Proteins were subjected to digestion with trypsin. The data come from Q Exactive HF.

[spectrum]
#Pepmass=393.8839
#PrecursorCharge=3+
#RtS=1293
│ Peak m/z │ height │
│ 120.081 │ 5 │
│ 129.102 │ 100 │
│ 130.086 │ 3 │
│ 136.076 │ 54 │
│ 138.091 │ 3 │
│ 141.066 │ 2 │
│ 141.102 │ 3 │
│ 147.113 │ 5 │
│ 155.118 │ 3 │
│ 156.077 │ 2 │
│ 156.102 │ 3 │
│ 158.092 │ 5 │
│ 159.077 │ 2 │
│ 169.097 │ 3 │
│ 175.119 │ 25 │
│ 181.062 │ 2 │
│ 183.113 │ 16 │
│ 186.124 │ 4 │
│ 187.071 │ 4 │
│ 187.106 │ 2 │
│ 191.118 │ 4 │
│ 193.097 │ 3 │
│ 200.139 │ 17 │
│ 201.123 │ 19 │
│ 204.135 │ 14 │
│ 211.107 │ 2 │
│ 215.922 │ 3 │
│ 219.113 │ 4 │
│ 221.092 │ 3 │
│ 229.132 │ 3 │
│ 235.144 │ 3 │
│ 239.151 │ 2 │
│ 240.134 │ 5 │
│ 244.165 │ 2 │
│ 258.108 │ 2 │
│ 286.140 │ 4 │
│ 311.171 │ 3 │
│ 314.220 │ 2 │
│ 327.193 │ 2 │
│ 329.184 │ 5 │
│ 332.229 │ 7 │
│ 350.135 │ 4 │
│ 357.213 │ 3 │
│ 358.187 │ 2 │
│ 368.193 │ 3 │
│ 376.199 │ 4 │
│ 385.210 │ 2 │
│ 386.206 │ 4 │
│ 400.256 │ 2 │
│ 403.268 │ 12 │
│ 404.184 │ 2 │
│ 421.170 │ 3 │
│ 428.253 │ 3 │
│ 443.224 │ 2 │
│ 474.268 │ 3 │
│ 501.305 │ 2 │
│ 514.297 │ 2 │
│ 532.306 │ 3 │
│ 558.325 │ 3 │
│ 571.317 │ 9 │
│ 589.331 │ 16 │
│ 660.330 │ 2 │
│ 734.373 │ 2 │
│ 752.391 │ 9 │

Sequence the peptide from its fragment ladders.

The precursor is at m/z 393.8839, its charge is 3+, and its neutral mass is 1178.630 Da.

Reading the y ions from the C-terminus, with water plus a proton (19.018) as the start:
y1 147.113: +128.095 = K
y2 204.135: +57.022 = G
y3 332.229: +128.094 = K
y4 403.268: +71.039 = A
y5 532.306: +129.038 = E
y6 589.331: +57.025 = G
y7 752.391: +163.060 = Y
End of the y ladder to MH+: 427.25 = a stretch that the mass alone does not identify

b ladder, read from the N-terminal end, beginning with a proton (1.007):
b2 200.139: +199.132 = a mass that would fit A + K
b3 329.184: +129.045 = E
b4 428.253: +99.069 = V

Sequence with mass gaps: [gap 199.132]EVYGEAKGK.

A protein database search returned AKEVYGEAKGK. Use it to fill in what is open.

199.132 = AK (calculated 199.132)
Its calculated mass is 1178.630 Da, and the precursor gives 1178.630.

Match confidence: 99%
Annotated peaks:
147.113 → y1
204.135 → y2
332.229 → y3
403.268 → y4
532.306 → y5
589.331 → y6
752.391 → y7
200.139 → b2
329.184 → b3
428.253 → b4
129.102 → y1-H2O
130.086 → y1-NH3
186.124 → y2-H2O
187.106 → y2-NH3
314.220 → y3-H2O
514.297 → y5-H2O
571.317 → y6-H2O
734.373 → y7-H2O
368.193 → y7-NH3++
183.113 → b2-NH3
311.171 → b3-H2O
400.256 → a4
159.077 → internal GE-CO
187.071 → internal GE
193.097 → internal YG-CO
221.092 → internal YG
258.108 → internal GEA
350.135 → internal YGE
357.213 → internal KEV
386.206 → internal GEAK
421.170 → internal YGEA
136.076 → imm(Y)